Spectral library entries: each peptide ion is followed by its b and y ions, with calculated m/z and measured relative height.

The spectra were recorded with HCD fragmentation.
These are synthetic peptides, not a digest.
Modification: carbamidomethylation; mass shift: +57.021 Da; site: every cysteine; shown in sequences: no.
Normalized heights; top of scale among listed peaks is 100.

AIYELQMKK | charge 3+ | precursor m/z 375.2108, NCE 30
147.113 29.2 = y1; 185.128 24.7 = b2; 275.208 30.3 = y2; 324.199 4.5 = y5++; 388.720 2.2 = y6++; 406.248 33.7 = y3;
470.252 29.2 = y7++; 534.307 19.1 = y4; 647.391 100.0 = y5; 776.433 59.6 = y6; 939.497 10.1 = y7

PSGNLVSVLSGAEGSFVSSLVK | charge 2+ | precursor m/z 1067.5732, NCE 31
147.113 10.0 = y1; 185.092 10.0 = b2; 242.114 8.0 = b3; 246.181 14.0 = y2; 356.156 56.0 = b4; 359.265 6.0 = y3;
446.297 12.0 = y4; 469.241 68.0 = b5; 533.329 38.0 = y5; 568.309 53.0 = b6; 632.398 18.0 = y6; 655.341 16.0 = b7;
754.409 13.0 = b8; 779.466 13.0 = y7; 866.498 7.0 = y8; 867.493 14.0 = b9; 923.520 29.0 = y9; 954.525 4.0 = b10;
1052.562 21.0 = y10; 1123.599 19.0 = y11; 1180.621 53.0 = y12; 1211.627 4.0 = b13; 1267.653 89.0 = y13; 1268.648 32.0 = b14;
1380.737 88.0 = y14; 1479.805 30.0 = y15; 1502.749 5.0 = b16; 1566.837 100.0 = y16; 1665.906 27.0 = y17; 1778.990 5.0 = y18

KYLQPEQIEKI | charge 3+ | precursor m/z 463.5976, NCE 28
132.102 28.0 = y1; 251.665 5.0 = y4++; 260.197 50.0 = y2; 267.158 15.0 = b4++; 292.166 10.0 = b2; 315.684 5.0 = b5++;
380.205 4.0 = b6++; 389.239 36.0 = y3; 405.250 39.0 = b3; 428.742 63.0 = y7++; 502.324 50.0 = y4; 533.308 100.0 = b4;
630.382 68.0 = y5; 759.425 32.0 = y6; 856.477 23.0 = y7; 887.462 12.0 = b7; 1129.589 4.0 = b9

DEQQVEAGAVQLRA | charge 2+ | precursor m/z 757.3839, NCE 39
245.077 51.0 = b2; 246.156 14.0 = y2; 359.240 14.0 = y3; 373.135 38.0 = b3; 487.299 22.0 = y4; 501.194 23.0 = b4;
586.367 18.0 = y5; 600.262 5.0 = b5; 657.404 11.0 = y6; 714.426 66.0 = y7; 785.463 63.0 = y8; 914.505 100.0 = y9;
1013.574 49.0 = y10; 1141.632 16.0 = y11; 1269.691 2.0 = y12

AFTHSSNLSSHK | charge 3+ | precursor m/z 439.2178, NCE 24
147.113 5.0 = y1; 219.113 19.0 = b2; 229.622 6.0 = y4++; 284.172 9.0 = y2; 286.164 9.0 = y5++; 320.160 2.0 = b3;
343.185 2.0 = y6++; 371.204 17.0 = y3; 373.167 5.0 = b7++; 386.701 1.0 = y7++; 429.709 3.0 = b8++; 430.217 6.0 = y8++;
457.219 3.0 = b4; 458.236 78.0 = y4; 473.225 2.0 = b9++; 498.746 31.0 = y9++; 544.251 2.0 = b5; 549.270 100.0 = y10++;
571.320 15.0 = y5; 585.270 3.0 = b11++; 622.805 37.0 = y11++; 631.283 5.0 = b6; 685.363 5.0 = y6; 745.326 37.0 = b7;
772.395 4.0 = y7; 858.410 4.0 = b8; 859.427 21.0 = y8